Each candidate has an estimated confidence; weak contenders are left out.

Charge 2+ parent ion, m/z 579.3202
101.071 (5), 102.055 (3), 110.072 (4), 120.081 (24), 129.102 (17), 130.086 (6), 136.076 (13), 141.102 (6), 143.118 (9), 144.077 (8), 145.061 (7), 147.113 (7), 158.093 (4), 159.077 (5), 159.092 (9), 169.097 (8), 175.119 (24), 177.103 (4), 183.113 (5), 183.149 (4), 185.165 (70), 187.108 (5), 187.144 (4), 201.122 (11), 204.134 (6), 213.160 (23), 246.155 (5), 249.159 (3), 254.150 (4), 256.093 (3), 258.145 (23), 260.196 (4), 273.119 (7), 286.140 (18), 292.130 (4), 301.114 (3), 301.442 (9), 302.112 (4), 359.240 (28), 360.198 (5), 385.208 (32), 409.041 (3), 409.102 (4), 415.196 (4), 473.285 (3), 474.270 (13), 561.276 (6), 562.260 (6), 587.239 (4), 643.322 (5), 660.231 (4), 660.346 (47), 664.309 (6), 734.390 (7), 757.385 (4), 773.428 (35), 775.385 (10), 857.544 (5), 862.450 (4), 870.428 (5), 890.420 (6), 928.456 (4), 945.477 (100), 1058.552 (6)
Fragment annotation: [(175.12, "y1 +R"), (246.16, "y2 +A"), (359.24, "y3 +L"), (474.27, "y4 +D"), (660.35, "y5 +W"), (773.43, "y6 +L"), (945.48, "y7 +D[+57.0215]"), (213.16, "b2 +VI"), (385.21, "b3 +D[+57.0215]"), (158.09, "y1-NH3"), (643.32, "y5-NH3"), (928.46, "y7-NH3"), (185.17, "a2"), (258.15, "int(ID[+57.0215]-CO)"), (286.14, "int(ID[+57.0215])"), (302.11, "int(WD)"), (415.20, "int(LWD)"), (159.09, "immonium W")]
Interpretation: VID[+57.0215]LWDLAR
P(correct): 0.90
Competing matches: none
PTMs: carbamidomethylation on D3
Monoisotopic mass: 1156.6241 Da
Share of listed intensity explained: 61%
Bonds covered: 7 of 8
Taxon: Equus caballus
Measured neutral mass: 1156.626 Da
Order taken from the database: V1-I2

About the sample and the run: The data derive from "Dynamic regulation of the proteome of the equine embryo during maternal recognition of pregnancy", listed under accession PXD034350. The sample was taken from Equus caballus. Embryo samples concentrated on 10K Amicon filters, short SDS-PAGE, in-gel reduction, alkylation, LysC and trypsin digestion; nano-LC on a 50 cm C18 EasySpray column coupled to a Q Exactive HF-X, data-dependent acquisition, MaxQuant analysis. Recorded for this sample: material: embryo (conceptus). Protein digestion was performed with trypsin. Tandem mass spectra were obtained by HCD.